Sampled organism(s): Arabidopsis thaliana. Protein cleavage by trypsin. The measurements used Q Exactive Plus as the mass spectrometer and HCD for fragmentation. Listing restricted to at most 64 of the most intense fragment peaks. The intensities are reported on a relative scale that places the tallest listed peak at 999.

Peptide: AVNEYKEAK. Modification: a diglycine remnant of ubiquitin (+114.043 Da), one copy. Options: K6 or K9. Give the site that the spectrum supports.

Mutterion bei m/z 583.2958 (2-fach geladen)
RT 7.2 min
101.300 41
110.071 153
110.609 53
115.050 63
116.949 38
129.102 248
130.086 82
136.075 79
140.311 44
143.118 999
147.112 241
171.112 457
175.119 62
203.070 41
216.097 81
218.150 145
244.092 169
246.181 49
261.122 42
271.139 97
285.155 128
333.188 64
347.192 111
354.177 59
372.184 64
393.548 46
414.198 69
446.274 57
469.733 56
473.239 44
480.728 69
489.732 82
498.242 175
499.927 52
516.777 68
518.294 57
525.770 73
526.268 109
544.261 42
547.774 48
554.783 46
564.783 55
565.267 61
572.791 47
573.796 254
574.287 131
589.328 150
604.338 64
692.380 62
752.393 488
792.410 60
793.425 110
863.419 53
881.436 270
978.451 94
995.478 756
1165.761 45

The site is K6: AVNEYK[GG]EAK. ion(s): y1 at 147.112, y2 at 218.150 and y3 at 347.192 | fits: K6 | does not fit: K9.

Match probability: 99%
Labelled peaks: 143.12 a2; 995.48 y7; 752.39 y5; 171.11 b2; 881.44 y6; 129.10 y1-18; 147.11 y1; 498.24 y7^2+; 244.09 int(NE); 589.33 y4; 218.15 y2; 574.29 parent-18^2+; 285.16 b3; 347.19 y3; 978.45 y7-17; 489.73 y7-17^2+; 130.09 y1-17; 216.10 int(NE-28); 136.08 Imm-Y; 414.20 b4; 372.18 int(K[GG]E); 354.18 int(K[GG]E-18); 863.42 y6-18; 547.77 y8^2+